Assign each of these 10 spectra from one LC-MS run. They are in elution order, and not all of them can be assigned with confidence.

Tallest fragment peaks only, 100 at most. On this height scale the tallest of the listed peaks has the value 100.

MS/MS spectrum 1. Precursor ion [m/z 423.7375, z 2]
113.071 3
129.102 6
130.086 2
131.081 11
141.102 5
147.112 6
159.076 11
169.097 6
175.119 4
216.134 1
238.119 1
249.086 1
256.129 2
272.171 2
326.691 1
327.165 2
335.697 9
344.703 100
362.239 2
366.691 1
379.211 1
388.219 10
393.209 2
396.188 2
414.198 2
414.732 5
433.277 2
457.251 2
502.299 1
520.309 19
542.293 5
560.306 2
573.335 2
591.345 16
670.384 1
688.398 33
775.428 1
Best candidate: ASPASASKK (99%)
Chemical formula: C35H63N11O13 | Precursor error: -0.3 ppm | Intensity explained: 93% | Measured neutral mass: 845.460 Da
Annotation:
  129.10 y1-H2O
  130.09 y1-NH3
  131.08 a2
  141.10 PA-CO internal
  147.11 y1
  159.08 b2
  169.10 PA internal
  216.13 SK internal
  238.12 b3-H2O
  256.13 b3
  327.17 b4
  335.70 y7-H2O++
  344.70 y7++
  362.24 y3
  379.21 y8-H2O++
  388.22 y8++
  396.19 b5-H2O
  414.20 b5
  414.73 p-H2O++
  433.28 y4
  502.30 y5-H2O
  520.31 y5
  542.29 PASASK internal
  573.34 y6-H2O
  591.35 y6
  670.38 y7-H2O
  688.40 y7
  775.43 y8

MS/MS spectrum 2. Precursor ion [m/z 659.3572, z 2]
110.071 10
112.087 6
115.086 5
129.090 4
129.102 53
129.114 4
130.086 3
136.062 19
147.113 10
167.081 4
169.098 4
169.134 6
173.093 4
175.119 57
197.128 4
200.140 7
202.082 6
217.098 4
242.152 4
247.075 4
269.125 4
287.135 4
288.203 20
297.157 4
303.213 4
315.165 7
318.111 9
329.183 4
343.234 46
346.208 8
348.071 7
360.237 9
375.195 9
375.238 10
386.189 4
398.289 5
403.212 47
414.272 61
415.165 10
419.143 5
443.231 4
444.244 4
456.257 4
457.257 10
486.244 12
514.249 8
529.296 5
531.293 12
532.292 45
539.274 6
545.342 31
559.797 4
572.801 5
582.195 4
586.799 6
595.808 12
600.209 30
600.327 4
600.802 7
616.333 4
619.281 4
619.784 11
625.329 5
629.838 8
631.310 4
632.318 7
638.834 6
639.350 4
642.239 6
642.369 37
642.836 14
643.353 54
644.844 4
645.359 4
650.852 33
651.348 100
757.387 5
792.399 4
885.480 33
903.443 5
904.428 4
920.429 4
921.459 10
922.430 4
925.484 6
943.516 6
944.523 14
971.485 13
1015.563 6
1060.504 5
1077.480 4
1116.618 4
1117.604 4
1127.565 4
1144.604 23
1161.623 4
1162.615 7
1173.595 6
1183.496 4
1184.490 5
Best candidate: KIRESLSEAER (85%); alternatively none of these (15%)
Chemical formula: C54H96N18O20 | Precursor error: -3.8 ppm | Intensity explained: 11% | Measured neutral mass: 1316.700 Da
Annotation:
  112.09 imm R-NH3
  129.11 imm R
  175.12 y1
  287.14 y2-NH3
  375.20 y3
  398.29 b3
  586.80 y10-NH3++
  650.85 p-NH3++
  920.43 y8
  943.52 b8

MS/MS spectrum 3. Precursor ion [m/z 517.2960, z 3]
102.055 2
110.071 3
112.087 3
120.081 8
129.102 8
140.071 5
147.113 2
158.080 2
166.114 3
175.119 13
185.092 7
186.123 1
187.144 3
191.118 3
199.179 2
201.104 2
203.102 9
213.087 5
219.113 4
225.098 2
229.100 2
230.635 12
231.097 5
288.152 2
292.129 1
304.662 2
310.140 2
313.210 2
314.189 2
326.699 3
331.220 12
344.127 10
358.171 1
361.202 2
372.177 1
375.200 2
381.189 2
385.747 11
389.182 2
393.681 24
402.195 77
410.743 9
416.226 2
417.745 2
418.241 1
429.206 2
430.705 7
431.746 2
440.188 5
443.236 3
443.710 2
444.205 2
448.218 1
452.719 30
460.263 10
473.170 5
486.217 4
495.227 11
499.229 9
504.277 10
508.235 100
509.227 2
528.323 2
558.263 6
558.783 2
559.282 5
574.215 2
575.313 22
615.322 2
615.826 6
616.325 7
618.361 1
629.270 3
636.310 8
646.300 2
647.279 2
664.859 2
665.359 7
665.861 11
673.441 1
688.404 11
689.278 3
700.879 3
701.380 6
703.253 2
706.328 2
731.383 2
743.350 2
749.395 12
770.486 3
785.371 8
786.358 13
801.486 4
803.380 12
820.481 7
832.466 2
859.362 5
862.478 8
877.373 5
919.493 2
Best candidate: SQHSPVILIAGGKDK (90%)
Chemical formula: C68H116N20O21 | Precursor error: +2.4 ppm | Intensity explained: 14% | Measured neutral mass: 1548.866 Da
Annotation:
  110.07 imm H
  129.10 y1-H2O
  147.11 y1
  375.20 b7++
  431.75 b8++
  440.19 b4
  504.28 y5
  575.31 y6
  636.31 b6
  688.40 y7
  731.38 b7-H2O
  749.40 b7
  801.49 y8
  862.48 b8

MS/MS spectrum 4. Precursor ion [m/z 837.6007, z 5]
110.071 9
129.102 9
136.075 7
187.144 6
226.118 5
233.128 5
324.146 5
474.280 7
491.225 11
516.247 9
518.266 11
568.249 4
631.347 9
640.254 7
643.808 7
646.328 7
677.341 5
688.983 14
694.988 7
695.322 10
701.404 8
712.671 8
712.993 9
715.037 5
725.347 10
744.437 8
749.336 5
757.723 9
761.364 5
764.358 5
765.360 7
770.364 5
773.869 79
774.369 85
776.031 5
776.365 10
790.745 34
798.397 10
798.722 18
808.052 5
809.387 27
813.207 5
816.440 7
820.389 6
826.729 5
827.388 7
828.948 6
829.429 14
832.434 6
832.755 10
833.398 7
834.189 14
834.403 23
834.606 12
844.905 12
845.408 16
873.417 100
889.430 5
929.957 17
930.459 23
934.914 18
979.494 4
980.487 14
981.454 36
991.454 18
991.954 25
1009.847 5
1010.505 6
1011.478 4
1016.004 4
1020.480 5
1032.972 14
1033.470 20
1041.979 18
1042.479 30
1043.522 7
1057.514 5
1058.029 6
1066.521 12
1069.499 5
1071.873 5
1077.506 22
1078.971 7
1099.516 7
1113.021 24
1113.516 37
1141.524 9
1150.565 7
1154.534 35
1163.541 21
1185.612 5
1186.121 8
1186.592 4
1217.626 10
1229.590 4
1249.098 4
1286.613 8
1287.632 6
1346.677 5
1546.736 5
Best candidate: GTEPARSDSFSYNGRNELTAATLGAAPYGYSYDNIGNRK (99%)
Chemical formula: C180H271N53O63 | Precursor error: +1.0 ppm | Intensity explained: 63% | Measured neutral mass: 4182.967 Da
Annotation:
  129.10 y1-H2O
  136.08 imm Y
  474.28 y4
  516.25 y13+++
  568.25 b11++
  643.81 y11++
  694.99 b19+++
  695.32 b19+++ iso1
  701.40 y6
  725.35 y12++
  765.36 y13-NH3++
  773.87 y13++
  774.37 y13++ iso1
  776.03 b22+++
  776.37 b22+++ iso1
  809.39 y14++
  816.44 y7
  834.19 p-NH3^5
  844.91 y15++
  845.41 y15++ iso1
  873.42 y16++
  929.96 y17++
  930.46 y17++ iso1
  934.91 b17++
  979.49 y8
  980.49 y18++
  991.45 b18++
  991.95 b18++ iso1
  1016.00 y19++
  1032.97 b19-H2O++
  1033.47 b19-NH3++
  1041.98 b19++
  1042.48 b19++ iso1
  1066.52 y9
  1077.51 b20++
  1113.02 b21++
  1113.52 b21++ iso1
  1154.53 b22-H2O++
  1163.54 b22++
  1229.59 y10
  1286.61 y11
  1546.74 y13

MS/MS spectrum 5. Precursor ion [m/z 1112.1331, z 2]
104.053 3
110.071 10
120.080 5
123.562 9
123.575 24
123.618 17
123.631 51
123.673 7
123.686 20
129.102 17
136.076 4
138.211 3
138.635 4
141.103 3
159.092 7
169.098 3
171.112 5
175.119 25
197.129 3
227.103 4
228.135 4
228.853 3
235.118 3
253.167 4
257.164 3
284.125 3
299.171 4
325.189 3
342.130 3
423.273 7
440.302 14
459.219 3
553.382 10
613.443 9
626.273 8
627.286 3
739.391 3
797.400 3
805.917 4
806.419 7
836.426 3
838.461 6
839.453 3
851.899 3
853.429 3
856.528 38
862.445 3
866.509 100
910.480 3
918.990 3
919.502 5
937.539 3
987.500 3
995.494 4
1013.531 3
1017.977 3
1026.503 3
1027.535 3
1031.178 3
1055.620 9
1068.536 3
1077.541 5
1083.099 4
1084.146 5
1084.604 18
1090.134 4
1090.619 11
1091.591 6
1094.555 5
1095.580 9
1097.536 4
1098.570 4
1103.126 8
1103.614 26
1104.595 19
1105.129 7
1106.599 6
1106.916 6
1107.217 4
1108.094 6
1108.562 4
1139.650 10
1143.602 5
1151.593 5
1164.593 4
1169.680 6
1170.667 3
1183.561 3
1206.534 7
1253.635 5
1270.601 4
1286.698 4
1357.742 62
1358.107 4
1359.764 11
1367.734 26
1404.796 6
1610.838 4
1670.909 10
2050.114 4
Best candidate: AVLRLPTDAFPADNELLLVR (99%)
Chemical formula: C101H167N27O29 | Precursor error: +4.2 ppm | Intensity explained: 47% | Measured neutral mass: 2222.252 Da
Annotation:
  120.08 imm F
  141.10 PA-CO internal
  169.10 PA internal
  171.11 b2
  175.12 y1
  257.16 y2-NH3
  284.13 PAD internal
  423.27 b4-NH3
  440.30 b4
  553.38 b5
  613.44 y5
  797.40 b15-NH3++
  805.92 b15++
  806.42 b15++ iso1
  856.53 y7
  862.45 b16++
  866.51 b8
  910.48 b17-NH3++
  918.99 b17++
  937.54 b9
  1084.60 b10
  1103.13 p-H2O++
  1103.61 p-NH3++
  1139.65 y10
  1286.70 y11
  1357.74 y12
  1367.73 b13
  1610.84 b15

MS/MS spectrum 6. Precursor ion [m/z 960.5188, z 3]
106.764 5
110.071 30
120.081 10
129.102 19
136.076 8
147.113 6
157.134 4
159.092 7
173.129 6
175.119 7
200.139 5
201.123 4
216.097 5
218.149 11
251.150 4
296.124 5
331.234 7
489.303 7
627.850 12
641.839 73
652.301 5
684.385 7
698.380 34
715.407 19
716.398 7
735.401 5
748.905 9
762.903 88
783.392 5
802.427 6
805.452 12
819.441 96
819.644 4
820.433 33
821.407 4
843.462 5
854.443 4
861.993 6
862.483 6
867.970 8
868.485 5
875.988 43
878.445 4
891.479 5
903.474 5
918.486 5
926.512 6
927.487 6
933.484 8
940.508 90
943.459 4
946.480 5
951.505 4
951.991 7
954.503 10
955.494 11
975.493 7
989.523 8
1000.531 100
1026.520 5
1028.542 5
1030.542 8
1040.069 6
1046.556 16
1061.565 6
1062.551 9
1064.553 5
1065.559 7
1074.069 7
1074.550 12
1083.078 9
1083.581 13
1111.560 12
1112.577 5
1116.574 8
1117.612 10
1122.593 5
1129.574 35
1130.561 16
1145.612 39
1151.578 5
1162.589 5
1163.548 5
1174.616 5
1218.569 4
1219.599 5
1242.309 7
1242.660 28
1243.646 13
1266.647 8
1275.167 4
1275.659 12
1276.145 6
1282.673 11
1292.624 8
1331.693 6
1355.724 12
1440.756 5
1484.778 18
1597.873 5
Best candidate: VRVAMFDVAGVHIELLEPTSPESAIAK (99%)
Chemical formula: C129H211N33O39S | Precursor error: +2.9 ppm | Intensity explained: 72% | Measured neutral mass: 2878.535 Da
Annotation:
  110.07 imm H
  120.08 b2-NH3++
  129.10 y1-H2O
  147.11 y1
  200.14 y2-H2O
  201.12 y2-NH3
  218.15 y2
  251.15 HI internal
  331.23 y3
  489.30 y5
  641.84 b12++
  698.38 b13++
  715.41 y7
  762.90 b14++
  802.43 y8
  819.44 b15++
  867.97 y16++
  875.99 b16++
  903.47 y9
  918.49 b8
  927.49 y26+++
  940.51 b17++
  954.50 p-H2O+++
  989.52 b9
  1000.53 y10
  1028.54 b10-H2O
  1030.54 b19-H2O++
  1046.56 b10
  1074.07 b20-H2O++
  1074.55 b20-NH3++
  1083.08 b20++
  1083.58 b20++ iso1
  1111.56 y11-H2O
  1117.61 a11
  1122.59 b21-H2O++
  1129.57 y11
  1145.61 b11
  1242.66 y12
  1266.65 b24-NH3++
  1275.17 b24++
  1275.66 b24++ iso1
  1282.67 b12
  1331.69 b25++
  1355.72 y13
  1484.78 y14
  1597.87 y15

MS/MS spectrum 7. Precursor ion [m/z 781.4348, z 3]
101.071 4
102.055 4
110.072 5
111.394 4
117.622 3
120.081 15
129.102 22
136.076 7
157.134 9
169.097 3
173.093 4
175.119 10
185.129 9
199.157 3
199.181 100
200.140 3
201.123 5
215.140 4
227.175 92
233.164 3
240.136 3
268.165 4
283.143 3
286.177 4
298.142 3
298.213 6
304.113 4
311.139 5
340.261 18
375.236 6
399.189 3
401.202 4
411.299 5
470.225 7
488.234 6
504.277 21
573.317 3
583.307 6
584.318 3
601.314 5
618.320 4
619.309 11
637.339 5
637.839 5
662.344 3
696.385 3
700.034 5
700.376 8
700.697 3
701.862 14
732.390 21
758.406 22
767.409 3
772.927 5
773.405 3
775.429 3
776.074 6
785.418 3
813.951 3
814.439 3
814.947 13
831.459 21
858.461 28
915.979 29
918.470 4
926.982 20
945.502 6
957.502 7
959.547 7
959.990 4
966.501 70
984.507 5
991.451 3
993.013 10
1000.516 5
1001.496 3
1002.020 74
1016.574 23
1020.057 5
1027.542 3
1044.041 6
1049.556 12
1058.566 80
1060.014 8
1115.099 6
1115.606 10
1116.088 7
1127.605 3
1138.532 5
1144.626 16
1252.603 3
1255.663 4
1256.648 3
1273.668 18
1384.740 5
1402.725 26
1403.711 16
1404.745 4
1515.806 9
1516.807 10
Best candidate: LLLATDSLLEEQGKVLDELSR (99%)
Chemical formula: C102H176N26O36 | Precursor error: +3.6 ppm | Intensity explained: 76% | Measured neutral mass: 2341.283 Da
Annotation:
  101.07 imm Q
  102.06 imm E
  157.13 LA-CO internal
  173.09 AT internal
  175.12 y1
  185.13 LA internal
  199.18 a2
  201.12 SL internal
  227.18 b2
  268.17 LAT-H2O internal
  286.18 LAT internal
  298.21 LLA internal
  304.11 TDS internal
  340.26 b3
  375.24 y3
  401.20 LATD internal
  411.30 b4
  504.28 y4
  619.31 y5
  637.34 y11++
  637.84 y11++ iso1
  696.39 b7-H2O
  701.86 y12++
  732.39 y6
  758.41 y13++
  775.43 p-H2O+++
  814.44 y7-NH3
  814.95 y14++
  831.46 y7
  858.46 y15++
  915.98 y16++
  957.50 y17-H2O++
  959.55 y8
  966.50 y17++
  993.01 y18-H2O++
  1002.02 y18++
  1016.57 y9
  1049.56 y19-H2O++
  1058.57 y19++
  1115.10 y20++
  1115.61 y20++ iso1
  1127.61 y10-NH3
  1144.63 y10
  1255.66 y11-H2O
  1256.65 y11-NH3
  1273.67 y11
  1402.73 y12
  1515.81 y13
  1516.81 y13 iso1

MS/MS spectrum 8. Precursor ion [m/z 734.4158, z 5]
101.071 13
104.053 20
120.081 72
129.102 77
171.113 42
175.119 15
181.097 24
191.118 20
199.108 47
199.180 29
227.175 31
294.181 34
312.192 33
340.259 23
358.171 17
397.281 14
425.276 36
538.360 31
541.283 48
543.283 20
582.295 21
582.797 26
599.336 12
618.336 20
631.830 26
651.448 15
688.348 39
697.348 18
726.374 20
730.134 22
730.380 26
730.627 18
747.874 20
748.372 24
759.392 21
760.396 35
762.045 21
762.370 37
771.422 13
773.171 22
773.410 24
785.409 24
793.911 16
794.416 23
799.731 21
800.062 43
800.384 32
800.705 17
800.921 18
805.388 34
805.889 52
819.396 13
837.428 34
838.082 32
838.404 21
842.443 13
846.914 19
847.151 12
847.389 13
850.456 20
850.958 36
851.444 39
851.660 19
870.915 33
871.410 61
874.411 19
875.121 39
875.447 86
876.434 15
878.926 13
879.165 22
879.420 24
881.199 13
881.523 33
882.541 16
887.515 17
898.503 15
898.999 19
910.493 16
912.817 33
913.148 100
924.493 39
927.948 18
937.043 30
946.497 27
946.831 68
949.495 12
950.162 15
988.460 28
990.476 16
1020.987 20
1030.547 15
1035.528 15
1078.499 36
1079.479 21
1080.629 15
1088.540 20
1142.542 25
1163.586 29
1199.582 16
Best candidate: AALAMRGDIQPGIRLPLVPLAEEKEAQLSALLQR (60%); alternatively none of these (40%)
Measured neutral mass: 3667.043 Da
Annotation:
  101.07 imm Q
  104.05 imm M
  175.12 y1
  582.80 b12-NH3++
  599.34 y16+++
  887.52 b17++
  898.50 y16++
  899.00 y16++ iso1
  937.04 b18++
Likely also present: KNDPEFAKSLLGNATLFVNDAFGTAHR, 4+, precursor 734.13. Ions: b3 358.17, y5 541.28, y7 759.39, y9 988.46

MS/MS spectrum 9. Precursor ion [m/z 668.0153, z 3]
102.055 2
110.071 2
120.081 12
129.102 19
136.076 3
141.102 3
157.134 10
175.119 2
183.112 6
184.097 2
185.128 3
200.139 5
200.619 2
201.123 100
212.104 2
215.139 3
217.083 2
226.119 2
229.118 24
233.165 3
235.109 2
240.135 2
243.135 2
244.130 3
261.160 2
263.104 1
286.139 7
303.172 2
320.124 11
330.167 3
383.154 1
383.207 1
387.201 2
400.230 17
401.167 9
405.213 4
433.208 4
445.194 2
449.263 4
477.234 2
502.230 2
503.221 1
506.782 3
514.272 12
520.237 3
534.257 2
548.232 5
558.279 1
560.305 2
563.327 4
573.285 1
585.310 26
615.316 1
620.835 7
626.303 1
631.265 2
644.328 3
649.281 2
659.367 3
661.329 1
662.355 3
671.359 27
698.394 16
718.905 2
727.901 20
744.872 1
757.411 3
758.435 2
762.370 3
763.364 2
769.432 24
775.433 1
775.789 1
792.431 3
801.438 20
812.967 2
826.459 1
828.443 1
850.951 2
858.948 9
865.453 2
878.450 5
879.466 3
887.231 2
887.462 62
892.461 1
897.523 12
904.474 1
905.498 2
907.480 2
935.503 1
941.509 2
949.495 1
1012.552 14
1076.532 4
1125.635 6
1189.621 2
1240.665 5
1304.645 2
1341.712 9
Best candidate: DLGDFITDLDKAIANPAGR (99%)
Chemical formula: C87H140N24O30 | Precursor error: +3.7 ppm | Intensity explained: 83% | Measured neutral mass: 2001.024 Da
Annotation:
  120.08 imm F
  157.13 AI-CO internal
  175.12 y1
  185.13 AI internal
  200.14 KA internal
  200.62 y4++
  201.12 a2
  212.10 NP internal
  215.14 IT internal
  217.08 TD internal
  226.12 PAG internal
  229.12 b2
  233.17 FI-CO internal
  235.11 DF-CO internal
  244.13 DK internal
  261.16 FI internal
  263.10 DF internal
  286.14 b3
  320.12 GDF internal
  330.17 ITD internal
  383.15 b4-H2O
  383.21 y4-NH3
  400.23 y4
  401.17 b4
  433.21 LGDF internal
  445.19 TDLD internal
  449.26 y9++
  477.23 DFIT internal
  506.78 y10++
  514.27 y5
  520.24 a5
  548.23 b5
  563.33 y11++
  585.31 y6
  620.84 y12++
  662.36 y13-H2O++
  671.36 y13++
  698.39 y7
  727.90 y14++
  762.37 b7
  769.43 y8
  792.43 y15-H2O++
  801.44 y15++
  858.95 y16++
  878.45 y17-H2O++
  887.46 y17++
  897.52 y9
  1012.55 y10
  1125.64 y11
  1240.67 y12
  1304.65 b12
  1341.71 y13

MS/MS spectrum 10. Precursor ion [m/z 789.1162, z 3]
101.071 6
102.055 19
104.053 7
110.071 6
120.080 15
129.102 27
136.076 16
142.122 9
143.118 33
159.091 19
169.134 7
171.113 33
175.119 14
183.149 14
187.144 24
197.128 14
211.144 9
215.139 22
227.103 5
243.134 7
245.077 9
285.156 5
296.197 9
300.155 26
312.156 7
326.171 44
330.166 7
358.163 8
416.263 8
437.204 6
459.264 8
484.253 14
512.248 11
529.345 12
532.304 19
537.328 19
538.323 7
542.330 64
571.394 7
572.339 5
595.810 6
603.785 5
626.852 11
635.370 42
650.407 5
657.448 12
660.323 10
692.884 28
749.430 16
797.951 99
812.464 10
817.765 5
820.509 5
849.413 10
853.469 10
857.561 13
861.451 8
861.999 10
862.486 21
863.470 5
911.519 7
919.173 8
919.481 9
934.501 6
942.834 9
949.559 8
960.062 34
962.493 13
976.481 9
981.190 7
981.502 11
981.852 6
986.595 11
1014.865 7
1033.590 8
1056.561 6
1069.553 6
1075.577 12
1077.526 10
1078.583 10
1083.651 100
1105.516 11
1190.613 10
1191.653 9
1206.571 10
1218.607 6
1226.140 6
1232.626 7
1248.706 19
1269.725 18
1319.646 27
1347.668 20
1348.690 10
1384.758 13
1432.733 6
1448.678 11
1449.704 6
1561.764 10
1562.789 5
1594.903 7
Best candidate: GLEFPVVYLVGLEEGILPHKR (99%)
Chemical formula: C112H177N27O29 | Precursor error: +2.6 ppm | Intensity explained: 22% | Measured neutral mass: 2364.327 Da
Annotation:
  102.06 imm E
  110.07 imm H
  120.08 imm F
  136.08 imm Y
  143.12 a2
  171.11 b2
  175.12 y1
  296.20 PVV internal
  300.16 b3
  537.33 y4
  650.41 y5
  812.46 y14++
  820.51 y7
  862.00 y15++
  911.52 y16++
  949.56 y8
  960.06 y17++
  1033.59 y18++
  1248.71 y11
  1269.73 b12-H2O
Likely also present: ITDYAERLIDELEPLDWPESIKLLQR, 4+, precursor 789.67. Ions: b2 215.14, b3 330.17, y3 416.26, y4 529.35, b7 849.41, y7 857.56, b8 962.49, y8 986.60, b9 1075.58, y9 1083.65, b10 1190.61, b11 1319.65, y11 1384.76, b12 1432.73, b13 1561.76, y13 1594.90

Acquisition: Species: Akkermansia muciniphila ATCC BAA-835. Cell pellets lysed by sonication in Tris buffer, proteins reduced, alkylated and trypsin digested; peptides analysed by nanoLC-MS/MS on an nLC1000 with an Orbitrap Exploris 480. Conditions of this sample: strain: MucT (ATCC BAA-835); material: cells; medium: basal medium; treatment: vehicle control; time: 12 h. Digestion enzyme: trypsin. The instrument was Orbitrap Exploris 480, and the fragmentation method was HCD.